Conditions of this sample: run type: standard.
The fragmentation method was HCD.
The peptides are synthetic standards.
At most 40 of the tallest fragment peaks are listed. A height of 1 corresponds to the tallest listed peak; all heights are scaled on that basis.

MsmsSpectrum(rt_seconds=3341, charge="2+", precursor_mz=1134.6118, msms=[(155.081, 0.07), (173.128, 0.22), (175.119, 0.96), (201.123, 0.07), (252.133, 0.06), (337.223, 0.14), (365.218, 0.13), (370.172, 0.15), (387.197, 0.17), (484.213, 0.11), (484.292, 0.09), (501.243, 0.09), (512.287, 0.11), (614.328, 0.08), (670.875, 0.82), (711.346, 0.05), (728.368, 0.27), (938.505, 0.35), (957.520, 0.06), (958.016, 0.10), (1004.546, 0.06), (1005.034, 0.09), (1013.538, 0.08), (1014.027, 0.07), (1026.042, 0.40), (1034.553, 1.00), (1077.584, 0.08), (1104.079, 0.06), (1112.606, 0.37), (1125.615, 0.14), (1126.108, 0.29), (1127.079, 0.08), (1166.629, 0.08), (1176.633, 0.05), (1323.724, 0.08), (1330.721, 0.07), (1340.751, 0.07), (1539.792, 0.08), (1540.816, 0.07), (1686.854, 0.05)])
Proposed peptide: TVPGPLFTDFVRPLNINPDR
Match confidence: good
Modifications: none
Elemental formula: C104H162N28O29
Theoretical neutral mass: 2267.2063 Da
Precursor error: +1.2 ppm
Share of listed intensity explained: 83%
Order not shown by the fragments: T1-V2, P3-G4, P5-D9, F10-R12, P13-L14, P18-D19
Fragment matches:
internal PG 155.081
a2 173.128
y1 175.119
b2 201.123
internal PGP 252.133
internal PGPL 365.218
y3-NH3 370.172
y3 387.197
y4-NH3 484.213
y4 501.243
internal PGPLF 512.287
y5 614.328
y11^2 670.875
y6-NH3 711.346
y6 728.368
y8 938.505
y16^2 957.520
y16^2 iso1 958.016
y18-NH3^2 1026.042
y18^2 1034.553
y9-NH3 1077.584
prec-H2O^2 1125.615
prec-NH3^2 1126.108
y11-NH3 1323.724
b12 1330.721
y11 1340.751
y13-NH3 1539.792
y14-NH3 1686.854